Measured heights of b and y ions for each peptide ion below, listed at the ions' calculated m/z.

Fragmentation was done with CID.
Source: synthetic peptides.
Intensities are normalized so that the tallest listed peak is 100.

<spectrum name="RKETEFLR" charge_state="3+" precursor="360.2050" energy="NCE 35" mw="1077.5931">
<ions>
  <ion mz="175.119" intensity="53" annotation="y1"/>
  <ion mz="207.627" intensity="6" annotation="b3^2+"/>
  <ion mz="218.139" intensity="6" annotation="y3^2+"/>
  <ion mz="258.150" intensity="8" annotation="b4^2+"/>
  <ion mz="282.661" intensity="6" annotation="y4^2+"/>
  <ion mz="285.203" intensity="11" annotation="b2"/>
  <ion mz="288.203" intensity="32" annotation="y2"/>
  <ion mz="322.672" intensity="10" annotation="b5^2+"/>
  <ion mz="333.184" intensity="6" annotation="y5^2+"/>
  <ion mz="396.206" intensity="23" annotation="b6^2+"/>
  <ion mz="397.706" intensity="6" annotation="y6^2+"/>
  <ion mz="414.246" intensity="13" annotation="b3"/>
  <ion mz="435.271" intensity="100" annotation="y3"/>
  <ion mz="452.748" intensity="8" annotation="b7^2+"/>
  <ion mz="461.753" intensity="6" annotation="y7^2+"/>
  <ion mz="515.294" intensity="3" annotation="b4"/>
  <ion mz="564.314" intensity="19" annotation="y4"/>
  <ion mz="644.336" intensity="3" annotation="b5"/>
  <ion mz="665.362" intensity="5" annotation="y5"/>
</ions>
</spectrum>

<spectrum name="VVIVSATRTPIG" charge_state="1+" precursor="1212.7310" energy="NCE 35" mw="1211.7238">
<ions>
  <ion mz="387.224" intensity="2" annotation="y4"/>
  <ion mz="411.297" intensity="3" annotation="b4"/>
  <ion mz="498.329" intensity="6" annotation="b5"/>
  <ion mz="543.325" intensity="6" annotation="y5"/>
  <ion mz="569.366" intensity="5" annotation="b6"/>
  <ion mz="644.373" intensity="6" annotation="y6"/>
  <ion mz="670.413" intensity="4" annotation="b7"/>
  <ion mz="715.410" intensity="7" annotation="y7"/>
  <ion mz="802.442" intensity="9" annotation="y8"/>
  <ion mz="826.515" intensity="100" annotation="b8"/>
  <ion mz="901.510" intensity="6" annotation="y9"/>
  <ion mz="927.562" intensity="47" annotation="b9"/>
  <ion mz="1014.594" intensity="5" annotation="y10"/>
  <ion mz="1024.615" intensity="3" annotation="b10"/>
  <ion mz="1113.663" intensity="2" annotation="y11"/>
  <ion mz="1137.699" intensity="45" annotation="b11"/>
</ions>
</spectrum>

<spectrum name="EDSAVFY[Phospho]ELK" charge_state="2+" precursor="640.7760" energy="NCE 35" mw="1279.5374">
<ions>
  <ion mz="245.077" intensity="1" annotation="b2"/>
  <ion mz="260.197" intensity="3" annotation="y2"/>
  <ion mz="332.109" intensity="1" annotation="b3"/>
  <ion mz="389.239" intensity="3" annotation="y3"/>
  <ion mz="390.172" intensity="2" annotation="y5^2+"/>
  <ion mz="403.146" intensity="2" annotation="b4"/>
  <ion mz="439.707" intensity="3" annotation="y6^2+"/>
  <ion mz="475.225" intensity="3" annotation="y7^2+"/>
  <ion mz="502.214" intensity="10" annotation="b5"/>
  <ion mz="518.741" intensity="5" annotation="y8^2+"/>
  <ion mz="576.255" intensity="4" annotation="y9^2+"/>
  <ion mz="632.269" intensity="56" annotation="y4"/>
  <ion mz="649.283" intensity="1" annotation="b6"/>
  <ion mz="779.338" intensity="100" annotation="y5"/>
  <ion mz="878.406" intensity="30" annotation="y6"/>
  <ion mz="892.312" intensity="2" annotation="b7"/>
  <ion mz="949.443" intensity="7" annotation="y7"/>
  <ion mz="1021.355" intensity="2" annotation="b8"/>
  <ion mz="1036.475" intensity="6" annotation="y8"/>
  <ion mz="1134.439" intensity="4" annotation="b9"/>
  <ion mz="1151.502" intensity="3" annotation="y9"/>
</ions>
</spectrum>

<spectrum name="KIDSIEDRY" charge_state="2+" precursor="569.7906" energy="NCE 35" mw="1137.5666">
<ions>
  <ion mz="182.081" intensity="5" annotation="y1"/>
  <ion mz="222.626" intensity="7" annotation="b4^2+"/>
  <ion mz="242.186" intensity="7" annotation="b2"/>
  <ion mz="338.182" intensity="31" annotation="y2"/>
  <ion mz="357.213" intensity="19" annotation="b3"/>
  <ion mz="401.203" intensity="1" annotation="b7^2+"/>
  <ion mz="444.245" intensity="5" annotation="b4"/>
  <ion mz="449.201" intensity="3" annotation="y7^2+"/>
  <ion mz="453.209" intensity="28" annotation="y3"/>
  <ion mz="479.254" intensity="19" annotation="b8^2+"/>
  <ion mz="505.743" intensity="2" annotation="y8^2+"/>
  <ion mz="557.329" intensity="12" annotation="b5"/>
  <ion mz="582.252" intensity="21" annotation="y4"/>
  <ion mz="686.372" intensity="12" annotation="b6"/>
  <ion mz="695.336" intensity="15" annotation="y5"/>
  <ion mz="782.368" intensity="59" annotation="y6"/>
  <ion mz="801.399" intensity="17" annotation="b7"/>
  <ion mz="897.395" intensity="100" annotation="y7"/>
  <ion mz="957.500" intensity="12" annotation="b8"/>
  <ion mz="1010.479" intensity="58" annotation="y8"/>
</ions>
</spectrum>

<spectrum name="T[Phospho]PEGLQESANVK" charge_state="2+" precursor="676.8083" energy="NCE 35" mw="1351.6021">
<ions>
  <ion mz="246.181" intensity="17" annotation="y2"/>
  <ion mz="279.074" intensity="12" annotation="b2"/>
  <ion mz="324.172" intensity="4" annotation="y6^2+"/>
  <ion mz="360.224" intensity="24" annotation="y3"/>
  <ion mz="388.201" intensity="4" annotation="y7^2+"/>
  <ion mz="408.117" intensity="9" annotation="b3"/>
  <ion mz="431.261" intensity="23" annotation="y4"/>
  <ion mz="444.743" intensity="10" annotation="y8^2+"/>
  <ion mz="465.138" intensity="9" annotation="b4"/>
  <ion mz="473.254" intensity="6" annotation="y9^2+"/>
  <ion mz="518.293" intensity="70" annotation="y5"/>
  <ion mz="537.775" intensity="64" annotation="y10^2+"/>
  <ion mz="578.222" intensity="41" annotation="b5"/>
  <ion mz="586.301" intensity="68" annotation="y11^2+"/>
  <ion mz="647.336" intensity="84" annotation="y6"/>
  <ion mz="706.281" intensity="30" annotation="b6"/>
  <ion mz="775.394" intensity="73" annotation="y7"/>
  <ion mz="835.323" intensity="25" annotation="b7"/>
  <ion mz="888.479" intensity="13" annotation="y8"/>
  <ion mz="922.355" intensity="31" annotation="b8"/>
  <ion mz="945.500" intensity="100" annotation="y9"/>
  <ion mz="993.392" intensity="6" annotation="b9"/>
  <ion mz="1074.543" intensity="22" annotation="y10"/>
  <ion mz="1107.435" intensity="18" annotation="b10"/>
  <ion mz="1171.595" intensity="15" annotation="y11"/>
  <ion mz="1206.504" intensity="13" annotation="b11"/>
</ions>
</spectrum>

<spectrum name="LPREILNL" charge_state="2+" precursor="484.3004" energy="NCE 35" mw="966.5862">
<ions>
  <ion mz="211.144" intensity="5" annotation="b2"/>
  <ion mz="246.145" intensity="35" annotation="y2"/>
  <ion mz="305.190" intensity="1" annotation="b5^2+"/>
  <ion mz="359.229" intensity="12" annotation="y3"/>
  <ion mz="361.732" intensity="14" annotation="b6^2+"/>
  <ion mz="367.245" intensity="4" annotation="b3"/>
  <ion mz="418.753" intensity="71" annotation="b7^2+"/>
  <ion mz="427.758" intensity="23" annotation="y7^2+"/>
  <ion mz="472.313" intensity="3" annotation="y4"/>
  <ion mz="496.288" intensity="5" annotation="b4"/>
  <ion mz="601.356" intensity="1" annotation="y5"/>
  <ion mz="609.372" intensity="35" annotation="b5"/>
  <ion mz="722.456" intensity="100" annotation="b6"/>
  <ion mz="757.457" intensity="4" annotation="y6"/>
  <ion mz="836.499" intensity="31" annotation="b7"/>
  <ion mz="854.509" intensity="7" annotation="y7"/>
</ions>
</spectrum>